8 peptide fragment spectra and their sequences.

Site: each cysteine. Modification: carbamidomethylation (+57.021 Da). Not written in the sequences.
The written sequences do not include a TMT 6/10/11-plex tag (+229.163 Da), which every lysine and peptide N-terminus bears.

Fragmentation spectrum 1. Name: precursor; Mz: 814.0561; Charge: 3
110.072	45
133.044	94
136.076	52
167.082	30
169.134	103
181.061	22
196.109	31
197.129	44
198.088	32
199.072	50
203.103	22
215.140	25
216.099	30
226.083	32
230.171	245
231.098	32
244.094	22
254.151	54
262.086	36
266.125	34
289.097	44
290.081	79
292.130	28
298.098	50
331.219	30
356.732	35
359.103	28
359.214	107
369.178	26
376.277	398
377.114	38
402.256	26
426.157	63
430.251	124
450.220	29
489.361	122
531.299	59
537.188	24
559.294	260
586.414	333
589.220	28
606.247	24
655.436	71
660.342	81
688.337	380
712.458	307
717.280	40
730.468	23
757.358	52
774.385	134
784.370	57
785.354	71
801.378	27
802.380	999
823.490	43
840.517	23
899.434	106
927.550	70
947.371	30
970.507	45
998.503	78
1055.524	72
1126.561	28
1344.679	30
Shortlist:
#1 EAEENPVGACESQGS(ph)PLK, secure, 98%
Mods: phosphorylation on S15
Chemical formula: C93[13C]8H165N24[15N]2O39PS
Calculated monoisotopic mass: 2439.1395 Da
Measured neutral mass: 2439.146 Da
What each peak is:
mz,ion
133.044,imm(C(cam))
169.134,PV-CO internal
197.129,PV internal
198.088,SQ-H2O internal
216.099,SQ internal
226.083,EN-H2O internal
230.171,intact tag
244.094,EN internal
254.151,PVG internal
262.086,CE-CO internal
289.097,GAC internal
290.081,CE internal
331.219,a1
356.732,y5-H3PO4++
359.103,CES-H2O internal
359.214,b1
376.277,y1
377.114,CES internal
402.256,a2
430.251,b2
489.361,y2
531.299,a3
559.294,b3
586.414,y3
655.436,y4-H3PO4
660.342,a4
688.337,b4
712.458,y5-H3PO4
774.385,a5
784.370,b5-H2O
785.354,b5-NH3
802.380,b5
840.517,y6-H3PO4
899.434,b6
927.550,y7-H3PO4
970.507,a7
998.503,b7
1055.524,b8
1126.561,b9
1344.679,y11-H3PO4

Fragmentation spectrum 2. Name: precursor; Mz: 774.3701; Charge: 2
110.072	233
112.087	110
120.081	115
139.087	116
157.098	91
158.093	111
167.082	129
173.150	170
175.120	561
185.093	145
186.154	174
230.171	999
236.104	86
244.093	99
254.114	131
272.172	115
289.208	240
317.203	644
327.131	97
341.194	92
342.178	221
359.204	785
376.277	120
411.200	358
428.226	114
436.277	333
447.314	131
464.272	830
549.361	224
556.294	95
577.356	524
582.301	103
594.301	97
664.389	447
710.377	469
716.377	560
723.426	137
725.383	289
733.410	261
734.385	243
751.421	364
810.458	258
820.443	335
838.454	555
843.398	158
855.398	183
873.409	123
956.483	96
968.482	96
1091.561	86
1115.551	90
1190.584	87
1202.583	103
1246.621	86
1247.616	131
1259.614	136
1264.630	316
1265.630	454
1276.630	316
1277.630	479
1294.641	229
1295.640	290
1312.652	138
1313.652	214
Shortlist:
#1 SFISSSPSS(ph)PSR, probable, 95%
Mods: phosphorylation on S9
Chemical formula: C60[13C]4H104N16[15N]O25P
Calculated monoisotopic mass: 1546.7231 Da
Measured neutral mass: 1546.726 Da
What each peak is:
mz,ion
112.087,imm(R-NH3)
120.081,imm(F)
157.098,SP-CO internal
158.093,y1-NH3
167.082,SP-H2O internal
175.120,y1
185.093,SP internal
230.171,intact tag
289.208,a1
317.203,b1
341.194,y3-H2O
342.178,y3-NH3
359.204,y3
428.226,y4-H3PO4
436.277,a2
464.272,b2
549.361,a3
577.356,b3
664.389,b4
723.426,a5
725.383,p-H3PO4++
733.410,b5-H2O
751.421,b5
810.458,a6
820.443,b6-H2O
838.454,b6
873.409,y9-H3PO4
1091.561,b9-H3PO4

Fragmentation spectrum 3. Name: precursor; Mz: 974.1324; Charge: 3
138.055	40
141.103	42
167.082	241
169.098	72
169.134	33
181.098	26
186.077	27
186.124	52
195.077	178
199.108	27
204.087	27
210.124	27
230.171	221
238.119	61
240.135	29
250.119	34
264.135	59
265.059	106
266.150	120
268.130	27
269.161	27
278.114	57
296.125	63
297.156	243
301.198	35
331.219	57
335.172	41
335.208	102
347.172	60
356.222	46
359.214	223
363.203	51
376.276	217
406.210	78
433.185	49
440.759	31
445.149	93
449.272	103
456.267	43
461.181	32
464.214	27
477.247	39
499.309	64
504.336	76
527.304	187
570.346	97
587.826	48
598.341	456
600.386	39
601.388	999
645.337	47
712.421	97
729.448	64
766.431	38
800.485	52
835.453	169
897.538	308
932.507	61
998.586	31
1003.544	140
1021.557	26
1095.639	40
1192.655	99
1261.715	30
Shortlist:
#1 EPAAPAS(ph)PAPS(ph)PVPS(ph)PTPAQPQK, secure, 98%
Mods: phosphorylation on S7, phosphorylation on S11 and phosphorylation on S15
Chemical formula: C115[13C]8H199N28[15N]2O45P3
Calculated monoisotopic mass: 2919.3628 Da
Measured neutral mass: 2919.375 Da
What each peak is:
mz,ion
141.103,PA-CO internal
169.098,PA internal
181.098,PT-H2O internal
199.108,PT internal
230.171,intact tag
240.135,PAA internal
265.059,S(ph)P internal
266.150,PAP internal
297.156,PAQ internal
301.198,y3++
331.219,a1
359.214,b1
376.276,y1
440.759,y6-NH3++
449.272,y6++
456.267,b2
461.181,PS(ph)PV internal
499.309,a3
504.336,y2
527.304,b3
570.346,a4
598.341,b4
601.388,y3
712.421,y4-NH3
729.448,y4
766.431,b6
800.485,y5
835.453,b7-H3PO4
897.538,y6
932.507,b8-H3PO4
998.586,y7
1003.544,b9-H3PO4
1095.639,y8
1261.715,y10-H3PO4

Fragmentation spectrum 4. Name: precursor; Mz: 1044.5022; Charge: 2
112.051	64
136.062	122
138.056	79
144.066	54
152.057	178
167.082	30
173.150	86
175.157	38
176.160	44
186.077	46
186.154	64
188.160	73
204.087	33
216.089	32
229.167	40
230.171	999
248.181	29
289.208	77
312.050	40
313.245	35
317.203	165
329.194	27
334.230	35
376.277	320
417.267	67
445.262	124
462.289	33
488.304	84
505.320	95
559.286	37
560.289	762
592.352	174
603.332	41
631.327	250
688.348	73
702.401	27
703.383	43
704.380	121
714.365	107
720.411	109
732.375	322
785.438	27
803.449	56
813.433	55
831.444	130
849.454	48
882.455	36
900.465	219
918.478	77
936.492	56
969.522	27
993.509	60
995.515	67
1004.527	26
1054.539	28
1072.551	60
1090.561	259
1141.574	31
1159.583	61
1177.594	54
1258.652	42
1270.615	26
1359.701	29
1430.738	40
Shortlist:
#1 SQDATVS(ph)PGSEQSEK, secure, 99%
Mods: phosphorylation on S7
Chemical formula: C77[13C]8H141N20[15N]2O36P
Calculated monoisotopic mass: 2086.9826 Da
Measured neutral mass: 2086.990 Da
What each peak is:
mz,ion
230.171,intact tag
289.208,a1
317.203,b1
376.277,y1
417.267,a2
445.262,b2
505.320,y2
560.289,b3
592.352,y3
603.332,a4
631.327,b4
702.401,y4-H2O
703.383,y4-NH3
704.380,a5
714.365,b5-H2O
720.411,y4
732.375,b5
803.449,a6
813.433,b6-H2O
831.444,b6
849.454,y5
900.465,b7-H3PO4
918.478,y6-H2O
936.492,y6
993.509,y7
995.515,p-H3PO4++
1054.539,b9-H3PO4
1072.551,y8-H2O
1090.561,y8
1141.574,b10-H3PO4
1159.583,y9-H3PO4
1258.652,y10-H3PO4
1270.615,b11-H3PO4
1359.701,y11-H3PO4
1430.738,y12-H3PO4

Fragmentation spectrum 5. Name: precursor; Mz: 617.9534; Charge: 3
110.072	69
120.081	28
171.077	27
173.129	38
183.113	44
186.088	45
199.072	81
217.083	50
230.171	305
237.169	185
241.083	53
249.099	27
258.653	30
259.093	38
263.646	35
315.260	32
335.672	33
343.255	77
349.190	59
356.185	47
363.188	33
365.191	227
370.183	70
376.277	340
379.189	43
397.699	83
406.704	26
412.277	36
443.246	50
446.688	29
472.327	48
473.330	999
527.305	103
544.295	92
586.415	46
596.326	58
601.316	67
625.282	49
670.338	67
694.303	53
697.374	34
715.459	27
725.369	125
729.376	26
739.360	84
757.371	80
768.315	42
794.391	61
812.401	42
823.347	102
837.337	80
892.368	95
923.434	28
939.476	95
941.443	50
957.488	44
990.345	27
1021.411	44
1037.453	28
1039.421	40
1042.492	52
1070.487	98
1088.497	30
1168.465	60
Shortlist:
#1 IS(ph)DS(ph)ESEELPK, probable, 95%
Mods: phosphorylation on S2 and phosphorylation on S4
Chemical formula: C67[13C]8H126N14[15N]2O33P2
Calculated monoisotopic mass: 1850.8358 Da
Measured neutral mass: 1850.838 Da
What each peak is:
mz,ion
199.072,ES-H2O internal
217.083,ES internal
230.171,intact tag
237.169,y2++
241.083,EE-H2O internal
259.093,EE internal
315.260,a1
343.255,b1
376.277,y1
412.277,b2-H3PO4
473.330,y2
527.305,b3-H3PO4
586.415,y3
625.282,b3
694.303,b4-H3PO4
715.459,y4
823.347,b5-H3PO4
990.345,b6-H2O
1039.421,b7-H3PO4
1168.465,b8-H3PO4

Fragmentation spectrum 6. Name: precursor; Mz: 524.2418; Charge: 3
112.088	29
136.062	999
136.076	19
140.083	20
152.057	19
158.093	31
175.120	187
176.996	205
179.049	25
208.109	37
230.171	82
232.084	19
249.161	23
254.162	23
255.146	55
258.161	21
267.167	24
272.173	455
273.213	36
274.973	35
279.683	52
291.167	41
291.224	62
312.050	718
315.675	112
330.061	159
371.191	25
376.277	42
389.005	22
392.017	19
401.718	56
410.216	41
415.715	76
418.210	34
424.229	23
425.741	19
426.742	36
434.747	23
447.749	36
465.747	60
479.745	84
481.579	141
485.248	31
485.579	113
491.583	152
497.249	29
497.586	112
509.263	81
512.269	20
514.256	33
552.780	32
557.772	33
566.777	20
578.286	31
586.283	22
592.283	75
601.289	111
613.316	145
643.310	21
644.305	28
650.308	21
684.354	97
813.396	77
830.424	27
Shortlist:
#1 ERDAEQSSS(ph)PR, probable, 85%
#2 ERDAEQS(ph)SSPR, outside chance, 15%
The peaks do not settle the modification site.
Mods: phosphorylation on S9
Chemical formula: C56[13C]4H101N19[15N]O27P
Calculated monoisotopic mass: 1569.6987 Da
Measured neutral mass: 1569.704 Da
What each peak is (best match):
mz,ion
112.088,imm(R-NH3)
158.093,y1-NH3
175.120,y1
230.171,intact tag
254.162,y2-H2O
255.146,y2-NH3
258.161,b2++
272.173,y2
315.675,b3++
415.715,b5++
479.745,b6++
491.583,p-H3PO4+++
514.256,b7-H2O++
557.772,b8-H2O++
566.777,b8++
601.289,b9-H3PO4++
613.316,b3-NH3
684.354,b4-NH3
813.396,b5-NH3
830.424,b5

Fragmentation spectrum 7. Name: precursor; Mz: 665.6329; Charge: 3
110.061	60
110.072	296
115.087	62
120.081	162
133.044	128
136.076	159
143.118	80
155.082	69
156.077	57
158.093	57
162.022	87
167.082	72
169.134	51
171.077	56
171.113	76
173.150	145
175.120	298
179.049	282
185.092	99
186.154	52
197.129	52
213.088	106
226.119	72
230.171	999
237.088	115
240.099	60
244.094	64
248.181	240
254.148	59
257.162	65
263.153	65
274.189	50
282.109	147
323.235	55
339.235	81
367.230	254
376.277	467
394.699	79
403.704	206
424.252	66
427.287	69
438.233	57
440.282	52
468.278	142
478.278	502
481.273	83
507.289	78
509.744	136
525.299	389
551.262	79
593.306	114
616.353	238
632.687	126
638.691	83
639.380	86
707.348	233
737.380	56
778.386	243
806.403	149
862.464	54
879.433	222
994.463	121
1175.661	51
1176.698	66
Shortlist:
#1 HTGPN(deam)S(ph)PDTANDGFVR, secure, 99%
Mods: deamidation on N5 and phosphorylation on S6
Chemical formula: C78[13C]4H125N23[15N]O32P
Calculated monoisotopic mass: 1993.8734 Da
Measured neutral mass: 1993.877 Da
What each peak is:
mz,ion
110.072,imm(H)
120.081,imm(F)
155.082,GP internal
158.093,y1-NH3
175.120,y1
185.092,PN(deam)-CO internal
213.088,PN(deam) internal
230.171,intact tag
254.148,b3-H2O++
257.162,y2-NH3
263.153,b3++
274.189,y2
339.235,a1
367.230,b1
403.704,b6-H3PO4++
440.282,a2
468.278,b2
478.278,y4
507.289,b3-H2O
509.744,b8-H3PO4++
525.299,b3
593.306,y5
707.348,y6
737.380,b5
778.386,y7
806.403,b6-H3PO4
879.433,y8
994.463,y9

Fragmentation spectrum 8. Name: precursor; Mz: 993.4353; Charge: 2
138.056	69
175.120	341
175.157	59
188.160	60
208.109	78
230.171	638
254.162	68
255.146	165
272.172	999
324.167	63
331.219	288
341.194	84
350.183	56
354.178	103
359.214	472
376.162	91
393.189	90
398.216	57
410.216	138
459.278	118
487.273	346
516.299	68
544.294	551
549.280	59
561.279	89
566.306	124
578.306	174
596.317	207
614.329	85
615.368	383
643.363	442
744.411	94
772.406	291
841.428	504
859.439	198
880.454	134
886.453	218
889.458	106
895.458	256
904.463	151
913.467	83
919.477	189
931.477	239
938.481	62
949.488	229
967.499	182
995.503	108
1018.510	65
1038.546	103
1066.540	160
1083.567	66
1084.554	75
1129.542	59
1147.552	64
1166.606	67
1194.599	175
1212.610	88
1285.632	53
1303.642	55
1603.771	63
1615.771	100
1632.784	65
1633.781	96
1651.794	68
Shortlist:
#1 EQGVES(ph)PGAQPASS(ph)PR, probable, 95%
Mods: phosphorylation on S6 and phosphorylation on S14
Chemical formula: C73[13C]4H127N22[15N]O34P2
Calculated monoisotopic mass: 1984.8496 Da
Measured neutral mass: 1984.856 Da
What each peak is:
mz,ion
175.120,y1
230.171,intact tag
254.162,y2-H2O
255.146,y2-NH3
272.172,y2
331.219,a1
341.194,y3-H3PO4
354.178,PGAQ internal
359.214,b1
459.278,a2
487.273,b2
516.299,a3
544.294,b3
596.317,y6-H3PO4
615.368,a4
643.363,b4
744.411,a5
772.406,b5
841.428,b6-H3PO4
938.481,b7-H3PO4
949.488,y10-H3PO4
995.503,b8-H3PO4
1066.540,b9-H3PO4
1194.599,b10-H3PO4

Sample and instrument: The analysed material came from Mus musculus. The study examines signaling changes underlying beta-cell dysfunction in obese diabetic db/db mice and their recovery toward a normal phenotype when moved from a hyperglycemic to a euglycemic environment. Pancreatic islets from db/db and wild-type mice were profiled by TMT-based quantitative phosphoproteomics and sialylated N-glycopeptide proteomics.